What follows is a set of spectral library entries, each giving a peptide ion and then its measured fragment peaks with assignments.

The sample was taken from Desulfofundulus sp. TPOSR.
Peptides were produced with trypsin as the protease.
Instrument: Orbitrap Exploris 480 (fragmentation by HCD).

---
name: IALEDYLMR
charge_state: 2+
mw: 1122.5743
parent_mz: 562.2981
msms:
  - [101.071, 3.8]
  - [102.055, 10.0, "immonium E"]
  - [104.053, 48.1, "immonium M"]
  - [104.388, 5.2]
  - [120.082, 8.5]
  - [129.103, 5.2]
  - [136.076, 4.0, "immonium Y"]
  - [150.593, 3.7]
  - [157.134, 70.7, "a(2)"]
  - [170.065, 7.8]
  - [175.119, 24.1, "y(1)"]
  - [185.129, 71.3, "b(2)"]
  - [188.075, 23.5]
  - [199.182, 10.8]
  - [201.089, 8.2]
  - [215.141, 16.1, "internal LE-CO"]
  - [227.176, 5.6]
  - [228.135, 4.1]
  - [233.096, 44.5]
  - [243.136, 21.6, "internal LE"]
  - [244.092, 5.3]
  - [261.092, 31.1]
  - [282.592, 3.5]
  - [298.214, 8.5, "b(3)"]
  - [306.161, 6.1, "y(2)"]
  - [314.173, 10.1, "internal ALE"]
  - [332.128, 17.3]
  - [357.176, 4.1]
  - [373.137, 6.2]
  - [392.753, 8.5]
  - [399.260, 3.9, "a(4)"]
  - [416.302, 18.5]
  - [417.217, 3.9]
  - [419.246, 7.2, "y(3)"]
  - [427.259, 4.6, "b(4)"]
  - [431.748, 8.5]
  - [445.212, 5.1]
  - [486.219, 5.3]
  - [500.794, 9.9]
  - [515.279, 4.1]
  - [531.326, 22.7]
  - [553.852, 8.5]
  - [556.309, 14.7]
  - [565.315, 19.5]
  - [582.310, 33.4, "y(4)"]
  - [613.347, 4.7]
  - [621.856, 23.5]
  - [644.410, 47.6]
  - [678.402, 12.5]
  - [697.336, 58.0, "y(5)"]
  - [713.917, 14.2]
  - [757.495, 32.1]
  - [778.432, 5.1]
  - [784.493, 18.2]
  - [808.368, 7.2, "y(6)-H2O"]
  - [826.379, 67.4, "y(6)"]
  - [886.547, 20.5]
  - [897.580, 6.4]
  - [939.467, 100.0, "y(7)"]
  - [983.558, 5.6]
  - [1000.584, 42.1]
  - [1010.503, 68.6, "y(8)"]
  - [1111.611, 5.6]
  - [1112.601, 9.3]
  - [1129.623, 49.7]
  - [1140.604, 7.1]
ID confidence: near certain

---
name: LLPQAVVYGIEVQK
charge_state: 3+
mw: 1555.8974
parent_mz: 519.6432
msms:
  - [101.072, 7.0, "immonium Q"]
  - [102.056, 1.8, "immonium E"]
  - [111.998, 1.5]
  - [115.087, 7.5]
  - [119.050, 2.6]
  - [129.066, 2.6]
  - [129.103, 7.8, "y(1)-H2O"]
  - [130.088, 3.8, "y(1)-NH3"]
  - [136.063, 3.6]
  - [136.076, 100.0, "immonium Y"]
  - [143.119, 10.9, "internal AV-CO"]
  - [144.080, 1.5]
  - [147.114, 11.0, "y(1)"]
  - [171.114, 7.1, "internal AV"]
  - [173.130, 6.1]
  - [193.100, 1.7, "internal YG-CO"]
  - [198.125, 7.2, "internal PQ-CO"]
  - [199.146, 2.4, "internal VV"]
  - [199.181, 55.6, "a(2)"]
  - [200.104, 2.5, "internal QA"]
  - [201.125, 3.3, "internal EV-CO"]
  - [212.103, 1.7]
  - [221.093, 4.4, "internal YG"]
  - [226.120, 39.0, "internal PQ"]
  - [226.147, 2.0]
  - [227.177, 23.0, "b(2)"]
  - [228.136, 4.4, "internal VQ"]
  - [229.120, 2.4, "internal EV"]
  - [235.147, 4.3, "internal VY-CO"]
  - [239.151, 2.8]
  - [240.137, 3.2]
  - [243.142, 2.3, "y(4)-H2O++"]
  - [257.162, 8.4, "y(2)-H2O"]
  - [258.145, 13.0, "y(2)-NH3"]
  - [263.142, 2.2, "internal VY"]
  - [275.172, 14.1, "y(2)"]
  - [297.157, 46.3, "internal PQA"]
  - [299.173, 1.8, "internal QAV"]
  - [300.156, 10.5, "internal GIE"]
  - [308.687, 3.3, "y(5)++"]
  - [320.165, 2.4]
  - [327.169, 2.0]
  - [334.180, 2.5, "internal YGI"]
  - [339.208, 1.9]
  - [343.199, 2.2]
  - [357.175, 3.4]
  - [368.233, 14.1]
  - [369.232, 2.1]
  - [371.234, 2.3]
  - [374.242, 17.2, "y(3)"]
  - [379.200, 2.7]
  - [381.216, 2.7]
  - [382.253, 2.0]
  - [396.226, 50.8, "internal PQAV"]
  - [399.228, 6.3, "internal GIEV"]
  - [410.240, 6.5, "internal LPQA"]
  - [418.732, 9.9, "y(7)++"]
  - [452.290, 4.9, "b(4)"]
  - [463.222, 4.5, "internal YGIE"]
  - [467.297, 3.6]
  - [481.320, 2.2]
  - [485.274, 11.3, "y(4)-H2O"]
  - [486.271, 2.5]
  - [495.293, 30.8, "internal PQAVV"]
  - [503.284, 36.5, "y(4)"]
  - [509.311, 13.4]
  - [523.325, 21.3, "b(5)"]
  - [534.298, 3.3]
  - [559.289, 1.8]
  - [562.293, 4.1]
  - [566.335, 2.2]
  - [584.345, 3.6]
  - [594.402, 6.2, "a(6)"]
  - [608.379, 11.2]
  - [613.343, 2.2]
  - [616.372, 12.7, "y(5)"]
  - [622.397, 19.3, "b(6)"]
  - [656.368, 2.5, "y(6)-NH3"]
  - [657.368, 3.1, "y(12)-NH3++"]
  - [658.360, 4.2, "internal PQAVVY"]
  - [661.372, 1.8]
  - [665.871, 10.4, "y(12)++"]
  - [673.391, 84.4, "y(6)"]
  - [685.387, 1.9]
  - [690.348, 2.0]
  - [691.354, 2.6]
  - [715.391, 8.6]
  - [721.467, 10.2, "b(7)"]
  - [732.391, 2.1]
  - [786.462, 1.6]
  - [794.457, 5.0]
  - [795.444, 5.7]
  - [813.444, 4.0]
  - [836.455, 58.8, "y(7)"]
  - [935.524, 22.7, "y(8)"]
  - [957.515, 2.8]
  - [1034.593, 8.3, "y(9)"]
  - [1105.639, 12.9, "y(10)"]
  - [1107.657, 2.3]
  - [1216.661, 2.5, "y(11)-NH3"]
ID confidence: near certain